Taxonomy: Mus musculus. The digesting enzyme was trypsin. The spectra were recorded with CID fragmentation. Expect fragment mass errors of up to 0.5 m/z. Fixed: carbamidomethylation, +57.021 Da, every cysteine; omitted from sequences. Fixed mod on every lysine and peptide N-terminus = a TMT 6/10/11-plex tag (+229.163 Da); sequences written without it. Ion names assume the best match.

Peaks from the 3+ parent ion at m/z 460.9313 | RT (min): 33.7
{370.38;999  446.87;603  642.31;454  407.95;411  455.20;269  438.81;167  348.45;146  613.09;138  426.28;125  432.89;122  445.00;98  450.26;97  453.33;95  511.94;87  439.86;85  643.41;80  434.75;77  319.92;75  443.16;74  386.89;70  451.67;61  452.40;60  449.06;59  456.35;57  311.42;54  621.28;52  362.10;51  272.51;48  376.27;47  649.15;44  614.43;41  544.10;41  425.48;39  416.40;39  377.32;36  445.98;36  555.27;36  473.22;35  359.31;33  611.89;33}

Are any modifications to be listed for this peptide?
No, none to report.

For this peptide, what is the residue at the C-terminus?
R, arginine.

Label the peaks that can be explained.
b1 359.31 | y6^2 370.38 | y7^2 434.75 | precursor-H2O^3 455.20 | y9^2 511.94 | b4 642.31 | b4 isotope 643.41

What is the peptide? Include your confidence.
- EGPETPLRPR: firm

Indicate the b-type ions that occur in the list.
b1 and b4.

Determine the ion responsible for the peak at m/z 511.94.
The m/z 511.94 peak is y9^2, meaning the last 9 residues (GPETPLRPR), charge 2+.